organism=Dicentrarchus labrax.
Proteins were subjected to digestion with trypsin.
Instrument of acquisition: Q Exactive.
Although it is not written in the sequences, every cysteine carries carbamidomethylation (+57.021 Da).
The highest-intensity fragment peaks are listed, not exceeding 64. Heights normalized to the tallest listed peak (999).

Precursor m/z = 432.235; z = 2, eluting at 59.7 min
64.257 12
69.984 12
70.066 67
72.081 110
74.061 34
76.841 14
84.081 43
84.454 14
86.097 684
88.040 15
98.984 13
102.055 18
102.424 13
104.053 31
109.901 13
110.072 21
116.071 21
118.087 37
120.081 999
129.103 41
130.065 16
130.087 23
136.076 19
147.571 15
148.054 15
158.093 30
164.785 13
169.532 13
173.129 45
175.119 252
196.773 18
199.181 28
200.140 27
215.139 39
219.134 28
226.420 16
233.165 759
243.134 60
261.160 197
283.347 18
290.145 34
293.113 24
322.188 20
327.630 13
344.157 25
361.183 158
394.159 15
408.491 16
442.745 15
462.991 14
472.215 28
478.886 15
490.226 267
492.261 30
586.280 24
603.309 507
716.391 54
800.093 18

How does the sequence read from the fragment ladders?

The precursor appears at m/z 432.235 with charge 2+; its neutral mass is 862.455 Da.

Start at 19.018 (water plus a proton) and follow the y series from the C-terminus:
y1 175.119: +156.101 = R
y2 290.145: +115.026 = D
y3 361.183: +71.038 = A
y4 490.226: +129.043 = E
y5 603.309: +113.083 = L/I
y6 716.391: +113.082 = L/I
The whole peptide (MH+) lies 147.07 above the last y ion, matching F

FLLEADR is the matched peptide, and its calculated mass is 862.455 Da. The masses do not tell L from I, so that choice is not read from the ladders.

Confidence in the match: 99%
Ions assigned:
86.10  immonium L/I
88.04  immonium D
102.06  immonium E
120.08  immonium F
158.09  y(1)-NH3+
175.12  y(1)+
215.14  internal LE-CO
233.17  a(2)+
243.13  internal LE
261.16  b(2)+
290.15  y(2)+
344.16  y(3)-NH3+
361.18  y(3)+
472.22  y(4)-H2O+
490.23  y(4)+
586.28  y(5)-NH3+
603.31  y(5)+
716.39  y(6)+